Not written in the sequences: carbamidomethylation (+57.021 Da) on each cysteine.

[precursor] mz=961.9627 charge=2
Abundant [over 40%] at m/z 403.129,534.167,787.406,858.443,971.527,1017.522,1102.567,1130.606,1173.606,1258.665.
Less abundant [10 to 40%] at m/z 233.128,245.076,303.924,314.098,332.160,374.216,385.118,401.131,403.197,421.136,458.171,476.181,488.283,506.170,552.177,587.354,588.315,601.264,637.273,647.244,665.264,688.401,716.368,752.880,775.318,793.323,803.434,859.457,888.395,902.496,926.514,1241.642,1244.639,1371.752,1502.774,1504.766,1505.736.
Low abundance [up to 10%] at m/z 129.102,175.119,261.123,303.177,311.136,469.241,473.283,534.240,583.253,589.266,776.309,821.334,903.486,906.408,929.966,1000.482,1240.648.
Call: EGSM[Oxidation]MLQIDVDTVNGGLK - confident, 99%
Modified residues: oxidation on M4
Elemental formula: C79H135N21O30S2
Calculated monoisotopic mass: 1921.9125 Da
From protein: Methanethiol oxidase (Selenbp1, P17563)
Residues: 420-437
Protein's organism: Mus musculus
Measured neutral mass: 1921.911 Da
Ion assignments:
m/z 129.10: y1-H2O
m/z 403.13: b4-H2O
m/z 421.14: b4
m/z 488.28: y5
m/z 534.17: b5-H2O
m/z 552.18: b5
m/z 587.35: y6
m/z 601.26: b6-CH4SO
m/z 637.27: a6
m/z 665.26: b6
m/z 688.40: y7
m/z 775.32: b7-H2O
m/z 793.32: b7
m/z 803.43: y8
m/z 888.40: b8-H2O
m/z 902.50: y9
m/z 906.41: b8
m/z 929.97: p-CH4SO(2+)
m/z 1017.52: y10
m/z 1130.61: y11
m/z 1240.65: y12-H2O
m/z 1241.64: y12-NH3
m/z 1258.67: y12
m/z 1371.75: y13
m/z 1502.77: y14

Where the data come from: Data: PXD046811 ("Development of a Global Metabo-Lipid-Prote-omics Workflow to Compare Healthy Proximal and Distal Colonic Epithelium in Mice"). Biological source: Mus musculus. Digested with trypsin. Data were collected with HCD fragmentation on Q Exactive HF-X.